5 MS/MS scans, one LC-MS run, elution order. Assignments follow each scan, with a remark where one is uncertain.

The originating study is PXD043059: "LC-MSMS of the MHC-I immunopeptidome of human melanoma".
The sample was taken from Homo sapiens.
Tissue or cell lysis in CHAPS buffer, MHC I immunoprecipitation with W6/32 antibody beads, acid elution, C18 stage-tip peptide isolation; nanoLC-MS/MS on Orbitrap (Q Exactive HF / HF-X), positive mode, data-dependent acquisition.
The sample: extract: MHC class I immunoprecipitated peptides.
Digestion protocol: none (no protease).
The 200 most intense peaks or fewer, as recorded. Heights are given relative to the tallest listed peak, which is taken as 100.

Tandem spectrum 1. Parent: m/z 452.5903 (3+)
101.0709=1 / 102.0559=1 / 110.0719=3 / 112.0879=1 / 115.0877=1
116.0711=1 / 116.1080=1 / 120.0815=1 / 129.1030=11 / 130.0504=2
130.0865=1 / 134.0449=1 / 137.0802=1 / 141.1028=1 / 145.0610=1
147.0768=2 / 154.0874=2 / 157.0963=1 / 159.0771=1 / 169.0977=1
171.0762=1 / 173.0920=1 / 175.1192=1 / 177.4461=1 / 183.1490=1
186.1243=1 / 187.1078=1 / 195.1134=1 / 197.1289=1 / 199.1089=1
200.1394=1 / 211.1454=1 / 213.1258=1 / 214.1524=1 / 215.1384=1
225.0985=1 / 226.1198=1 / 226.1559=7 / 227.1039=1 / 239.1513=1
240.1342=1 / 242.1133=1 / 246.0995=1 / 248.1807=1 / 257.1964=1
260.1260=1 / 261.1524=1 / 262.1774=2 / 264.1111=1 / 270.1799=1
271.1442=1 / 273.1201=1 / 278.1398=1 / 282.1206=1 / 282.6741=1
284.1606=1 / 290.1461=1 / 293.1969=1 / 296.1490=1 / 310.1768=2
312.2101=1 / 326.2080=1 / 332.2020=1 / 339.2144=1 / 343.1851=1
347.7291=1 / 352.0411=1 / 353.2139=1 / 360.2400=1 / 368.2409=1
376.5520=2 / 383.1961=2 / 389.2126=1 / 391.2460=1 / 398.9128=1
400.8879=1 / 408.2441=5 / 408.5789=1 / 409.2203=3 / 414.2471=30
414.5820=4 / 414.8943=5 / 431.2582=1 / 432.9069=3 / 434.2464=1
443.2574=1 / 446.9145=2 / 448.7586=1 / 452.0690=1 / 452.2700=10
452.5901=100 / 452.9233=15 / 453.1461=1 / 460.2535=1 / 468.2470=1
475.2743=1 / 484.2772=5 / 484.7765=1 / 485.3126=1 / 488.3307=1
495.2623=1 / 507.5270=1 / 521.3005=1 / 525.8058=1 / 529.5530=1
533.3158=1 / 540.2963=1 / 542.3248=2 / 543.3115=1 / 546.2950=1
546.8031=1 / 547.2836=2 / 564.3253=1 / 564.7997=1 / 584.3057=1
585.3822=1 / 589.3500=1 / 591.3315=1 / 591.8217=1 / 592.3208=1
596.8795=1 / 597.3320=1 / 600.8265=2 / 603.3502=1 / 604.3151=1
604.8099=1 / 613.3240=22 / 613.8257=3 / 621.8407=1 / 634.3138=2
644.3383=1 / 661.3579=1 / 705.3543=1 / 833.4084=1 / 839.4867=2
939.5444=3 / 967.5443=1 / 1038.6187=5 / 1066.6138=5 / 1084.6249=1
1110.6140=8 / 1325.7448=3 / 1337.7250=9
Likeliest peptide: IPRRQASSAVRD (prob. 0.99)
Error: +4.5 ppm; Intensity explained: 62%; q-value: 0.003; Source protein: Filaggrin (FLG, P20930); Order taken from the database: none
Ions assigned: 101.0709 -> imm. Q, 112.0879 -> imm. R-NH3, 134.0449 -> y1, 175.1192 -> b3-H2O^2, 183.1490 -> a2, 195.1134 -> y3^2, 211.1454 -> b2, 262.1774 -> b4^2, 273.1201 -> y2-NH3, 290.1461 -> y2, 326.2080 -> b5^2, 353.2139 -> b6-NH3^2, 389.2126 -> y3, 414.2471 -> internal-SAVR, 414.8943 -> y11^3, 446.9145 -> prec-NH3^3, 448.7586 -> b8^2, 452.5901 -> prec^3, 452.9233 -> prec^3 iso1, 460.2535 -> y4, 475.2743 -> b9-H2O^2, 484.2772 -> b9^2, 484.7765 -> b9^2 iso1, 495.2623 -> y9^2, 547.2836 -> y5, 564.7997 -> y10-NH3^2, 603.3502 -> b11-NH3^2, 613.3240 -> y11-NH3^2, 613.8257 -> y11-NH3^2 iso1, 621.8407 -> y11^2, 634.3138 -> y6, 705.3543 -> y7, 833.4084 -> y8, 939.5444 -> a9, 967.5443 -> b9, 1038.6187 -> a10, 1066.6138 -> b10

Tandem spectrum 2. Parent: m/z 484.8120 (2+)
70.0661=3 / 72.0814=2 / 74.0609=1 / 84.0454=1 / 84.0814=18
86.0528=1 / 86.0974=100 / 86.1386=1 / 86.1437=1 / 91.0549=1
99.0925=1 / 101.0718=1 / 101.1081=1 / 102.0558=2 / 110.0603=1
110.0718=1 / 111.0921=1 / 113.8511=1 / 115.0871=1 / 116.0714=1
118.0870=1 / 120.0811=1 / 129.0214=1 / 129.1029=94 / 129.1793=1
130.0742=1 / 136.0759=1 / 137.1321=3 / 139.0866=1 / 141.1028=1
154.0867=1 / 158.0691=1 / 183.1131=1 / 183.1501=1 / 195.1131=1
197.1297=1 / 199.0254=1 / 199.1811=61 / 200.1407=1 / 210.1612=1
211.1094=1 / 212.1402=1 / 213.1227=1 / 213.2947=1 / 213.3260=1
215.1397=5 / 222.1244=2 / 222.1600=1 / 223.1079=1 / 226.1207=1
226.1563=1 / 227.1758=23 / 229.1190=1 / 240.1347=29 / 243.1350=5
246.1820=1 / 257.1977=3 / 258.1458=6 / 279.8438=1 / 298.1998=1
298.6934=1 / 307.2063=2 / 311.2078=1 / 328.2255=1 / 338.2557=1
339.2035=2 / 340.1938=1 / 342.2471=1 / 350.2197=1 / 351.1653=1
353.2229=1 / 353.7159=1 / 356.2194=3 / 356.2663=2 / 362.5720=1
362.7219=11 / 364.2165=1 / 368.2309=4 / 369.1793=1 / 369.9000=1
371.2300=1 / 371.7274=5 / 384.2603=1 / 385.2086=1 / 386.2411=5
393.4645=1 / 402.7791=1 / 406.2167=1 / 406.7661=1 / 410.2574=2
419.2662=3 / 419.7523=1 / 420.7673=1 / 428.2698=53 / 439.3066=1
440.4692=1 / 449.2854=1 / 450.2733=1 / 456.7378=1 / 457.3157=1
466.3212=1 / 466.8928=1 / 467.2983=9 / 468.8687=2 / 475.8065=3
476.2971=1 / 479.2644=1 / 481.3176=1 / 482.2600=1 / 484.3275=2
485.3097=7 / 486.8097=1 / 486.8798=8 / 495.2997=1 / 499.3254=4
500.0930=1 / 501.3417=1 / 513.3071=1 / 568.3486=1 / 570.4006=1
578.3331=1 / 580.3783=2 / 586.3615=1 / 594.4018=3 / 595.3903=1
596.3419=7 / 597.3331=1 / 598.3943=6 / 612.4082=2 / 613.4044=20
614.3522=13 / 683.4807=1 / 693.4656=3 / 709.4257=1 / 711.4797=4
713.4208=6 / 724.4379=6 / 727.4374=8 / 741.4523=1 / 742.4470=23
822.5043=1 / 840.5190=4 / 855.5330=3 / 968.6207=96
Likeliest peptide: no peptide assigned

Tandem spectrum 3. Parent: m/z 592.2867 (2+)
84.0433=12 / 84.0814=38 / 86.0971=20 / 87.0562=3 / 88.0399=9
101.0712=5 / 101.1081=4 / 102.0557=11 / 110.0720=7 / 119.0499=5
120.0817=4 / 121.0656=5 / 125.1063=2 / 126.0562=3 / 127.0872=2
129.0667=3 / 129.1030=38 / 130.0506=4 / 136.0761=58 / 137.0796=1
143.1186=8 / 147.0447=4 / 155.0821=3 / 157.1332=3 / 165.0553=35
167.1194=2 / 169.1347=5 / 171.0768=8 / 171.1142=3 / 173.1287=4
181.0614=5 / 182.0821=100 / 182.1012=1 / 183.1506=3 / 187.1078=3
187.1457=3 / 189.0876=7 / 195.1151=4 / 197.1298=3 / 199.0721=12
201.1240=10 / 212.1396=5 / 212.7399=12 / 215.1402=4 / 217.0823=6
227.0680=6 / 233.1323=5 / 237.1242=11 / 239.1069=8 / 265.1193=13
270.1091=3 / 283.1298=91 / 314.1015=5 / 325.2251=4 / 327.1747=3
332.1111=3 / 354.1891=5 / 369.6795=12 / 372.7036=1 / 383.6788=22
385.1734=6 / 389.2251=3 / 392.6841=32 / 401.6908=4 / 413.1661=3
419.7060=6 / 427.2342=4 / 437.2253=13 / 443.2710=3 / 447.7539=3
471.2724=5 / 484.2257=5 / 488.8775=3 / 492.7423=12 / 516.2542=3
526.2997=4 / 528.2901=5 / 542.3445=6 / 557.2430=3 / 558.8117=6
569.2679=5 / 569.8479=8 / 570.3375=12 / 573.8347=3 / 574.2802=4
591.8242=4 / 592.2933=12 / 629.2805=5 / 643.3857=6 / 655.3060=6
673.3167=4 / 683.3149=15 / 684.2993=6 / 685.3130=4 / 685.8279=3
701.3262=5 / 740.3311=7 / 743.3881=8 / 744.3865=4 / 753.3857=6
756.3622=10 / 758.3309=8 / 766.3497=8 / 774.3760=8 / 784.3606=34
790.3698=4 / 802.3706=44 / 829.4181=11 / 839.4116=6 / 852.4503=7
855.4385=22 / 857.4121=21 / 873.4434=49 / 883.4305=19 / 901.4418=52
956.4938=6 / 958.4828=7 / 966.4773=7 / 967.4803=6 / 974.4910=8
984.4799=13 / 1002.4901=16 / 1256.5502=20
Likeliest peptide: ESDVRNTVTY (prob. 0.99)
Error: +6.0 ppm; Intensity explained: 51%; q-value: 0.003; Source protein: Calcium-independent phospholipase A2-gamma (PNPLA8, Q9NP80); Order taken from the database: E1-S2, R5-N6
Ions assigned: 87.0562 -> imm. N, 88.0399 -> imm. D, 102.0557 -> a1, 136.0761 -> imm. Y, 137.0796 -> imm. Y iso1, 173.1287 -> internal-TV-CO, 182.0821 -> y1, 189.0876 -> a2, 199.0721 -> b2-H2O, 201.1240 -> internal-TV, 217.0823 -> b2, 265.1193 -> y2-H2O, 283.1298 -> y2, 314.1015 -> b3-H2O, 332.1111 -> b3, 392.6841 -> b7-H2O^2, 401.6908 -> b7^2, 413.1661 -> b4-H2O, 471.2724 -> internal-VRNT, 492.7423 -> b9-H2O^2, 569.2679 -> b5-H2O, 683.3149 -> b6-H2O, 684.2993 -> b6-NH3, 701.3262 -> b6, 753.3857 -> y6, 774.3760 -> a7, 784.3606 -> b7-H2O, 802.3706 -> b7, 873.4434 -> a8, 883.4305 -> b8-H2O, 901.4418 -> b8, 974.4910 -> a9, 984.4799 -> b9-H2O, 1002.4901 -> b9

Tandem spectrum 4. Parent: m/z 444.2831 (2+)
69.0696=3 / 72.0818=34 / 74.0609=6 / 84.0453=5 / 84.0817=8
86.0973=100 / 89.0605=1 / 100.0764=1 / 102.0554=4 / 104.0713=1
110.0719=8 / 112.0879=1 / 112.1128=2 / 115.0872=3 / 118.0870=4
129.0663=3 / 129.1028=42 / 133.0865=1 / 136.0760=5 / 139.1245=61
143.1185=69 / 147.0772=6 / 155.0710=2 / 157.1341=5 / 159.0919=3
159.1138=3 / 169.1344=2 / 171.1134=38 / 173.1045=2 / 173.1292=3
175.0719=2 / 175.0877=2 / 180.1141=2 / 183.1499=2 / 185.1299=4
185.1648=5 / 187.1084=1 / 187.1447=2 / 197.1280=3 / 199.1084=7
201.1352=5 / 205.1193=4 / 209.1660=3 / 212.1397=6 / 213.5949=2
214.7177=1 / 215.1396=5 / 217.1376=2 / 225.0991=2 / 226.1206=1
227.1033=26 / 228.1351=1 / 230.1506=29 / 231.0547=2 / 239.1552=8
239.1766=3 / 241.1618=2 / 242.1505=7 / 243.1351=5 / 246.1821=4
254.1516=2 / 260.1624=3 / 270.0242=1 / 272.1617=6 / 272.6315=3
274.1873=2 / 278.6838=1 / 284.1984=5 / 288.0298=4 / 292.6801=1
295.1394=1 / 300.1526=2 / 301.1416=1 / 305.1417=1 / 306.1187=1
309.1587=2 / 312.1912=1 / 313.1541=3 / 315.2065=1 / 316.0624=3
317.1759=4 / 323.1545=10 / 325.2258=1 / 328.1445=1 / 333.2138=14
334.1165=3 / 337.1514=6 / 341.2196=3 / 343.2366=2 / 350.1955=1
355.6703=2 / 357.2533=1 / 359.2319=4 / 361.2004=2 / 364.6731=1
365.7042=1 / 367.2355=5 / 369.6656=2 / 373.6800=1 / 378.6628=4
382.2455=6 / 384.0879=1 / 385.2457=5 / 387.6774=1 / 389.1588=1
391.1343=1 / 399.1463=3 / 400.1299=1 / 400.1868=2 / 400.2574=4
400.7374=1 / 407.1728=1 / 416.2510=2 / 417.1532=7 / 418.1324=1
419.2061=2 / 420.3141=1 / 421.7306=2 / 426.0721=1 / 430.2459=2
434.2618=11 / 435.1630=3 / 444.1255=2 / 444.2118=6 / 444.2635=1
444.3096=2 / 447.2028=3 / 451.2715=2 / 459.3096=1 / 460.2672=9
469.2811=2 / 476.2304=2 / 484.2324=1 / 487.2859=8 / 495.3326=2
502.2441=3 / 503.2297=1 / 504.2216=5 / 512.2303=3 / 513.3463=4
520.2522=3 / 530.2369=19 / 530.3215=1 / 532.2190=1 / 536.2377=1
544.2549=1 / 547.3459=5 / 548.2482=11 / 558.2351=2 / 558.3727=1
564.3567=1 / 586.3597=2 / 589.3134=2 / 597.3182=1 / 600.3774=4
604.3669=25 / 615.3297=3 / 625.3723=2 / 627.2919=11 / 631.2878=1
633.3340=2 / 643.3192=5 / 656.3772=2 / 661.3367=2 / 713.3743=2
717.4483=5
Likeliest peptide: AVIGLTKSV (prob. 0.98)
Error: +3.2 ppm; Intensity explained: 40%; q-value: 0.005; Source protein: Dehydrogenase/reductase SDR family member 6 (BDH2, Q9BUT1); Order taken from the database: A1-V2
Ions assigned: 72.0818 -> imm. V, 74.0609 -> imm. T, 84.0817 -> imm. K-NH3, 86.0973 -> imm. L/I, 100.0764 -> y1-H2O, 118.0870 -> y1, 143.1185 -> a2, 171.1134 -> b2, 187.1084 -> y2-H2O, 205.1193 -> y2, 254.1516 -> internal-GLT-H2O, 272.1617 -> internal-GLT, 284.1984 -> b3, 315.2065 -> y3-H2O, 325.2258 -> internal-LTK-H2O, 333.2138 -> y3, 341.2196 -> b4, 343.2366 -> internal-LTK, 359.2319 -> y7^2, 385.2457 -> internal-IGLT, 400.2574 -> internal-GLTK, 416.2510 -> y4-H2O, 434.2618 -> y4, 530.3215 -> y5-NH3, 547.3459 -> y5, 586.3597 -> y6-H2O, 604.3669 -> y6, 717.4483 -> y7

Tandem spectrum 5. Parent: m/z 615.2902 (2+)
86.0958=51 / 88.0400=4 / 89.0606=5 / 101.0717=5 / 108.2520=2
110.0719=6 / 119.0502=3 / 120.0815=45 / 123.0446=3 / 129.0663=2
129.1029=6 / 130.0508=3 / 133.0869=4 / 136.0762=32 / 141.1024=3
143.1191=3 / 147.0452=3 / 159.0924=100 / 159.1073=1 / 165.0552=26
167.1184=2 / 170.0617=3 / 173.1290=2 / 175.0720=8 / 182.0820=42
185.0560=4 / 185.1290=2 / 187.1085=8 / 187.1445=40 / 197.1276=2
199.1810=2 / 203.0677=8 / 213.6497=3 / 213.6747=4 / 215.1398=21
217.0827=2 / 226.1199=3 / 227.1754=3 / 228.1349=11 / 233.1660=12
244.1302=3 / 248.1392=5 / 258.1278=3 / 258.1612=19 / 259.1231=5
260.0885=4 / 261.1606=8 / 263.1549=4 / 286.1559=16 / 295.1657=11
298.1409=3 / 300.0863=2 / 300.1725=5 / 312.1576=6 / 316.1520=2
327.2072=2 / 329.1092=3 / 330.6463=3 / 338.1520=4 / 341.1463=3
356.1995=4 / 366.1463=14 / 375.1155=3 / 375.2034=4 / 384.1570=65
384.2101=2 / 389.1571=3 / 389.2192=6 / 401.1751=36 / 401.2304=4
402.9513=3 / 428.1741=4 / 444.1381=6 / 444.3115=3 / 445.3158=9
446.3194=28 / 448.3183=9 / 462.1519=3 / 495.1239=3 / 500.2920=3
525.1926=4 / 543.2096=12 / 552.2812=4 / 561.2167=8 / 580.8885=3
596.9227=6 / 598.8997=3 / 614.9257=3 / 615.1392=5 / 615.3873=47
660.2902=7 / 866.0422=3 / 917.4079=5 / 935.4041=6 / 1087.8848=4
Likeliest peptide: DSDGSVVQFLY (prob. 0.98)
Error: +3.8 ppm; Intensity explained: 31%; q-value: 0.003; Source protein: DNA-directed RNA polymerase I subunit RPA1 (POLR1A, O95602); Order taken from the database: D1-S2, D3-G4, Q8-F9
Ions assigned: 86.0958 -> imm. L/I, 88.0400 -> a1, 101.0717 -> imm. Q, 120.0815 -> imm. F, 136.0762 -> imm. Y, 175.0720 -> a2, 182.0820 -> y1, 185.0560 -> b2-H2O, 203.0677 -> b2, 226.1199 -> internal-GSV-H2O, 244.1302 -> internal-GSV, 260.0885 -> internal-SDG, 295.1657 -> y2, 300.0863 -> b3-H2O, 375.1155 -> b4, 375.2034 -> internal-VQF, 389.2192 -> internal-QFL, 444.1381 -> b5-H2O, 462.1519 -> b5, 543.2096 -> b6-H2O, 552.2812 -> y4-H2O, 561.2167 -> b6, 660.2902 -> b7, 917.4079 -> b9-H2O, 935.4041 -> b9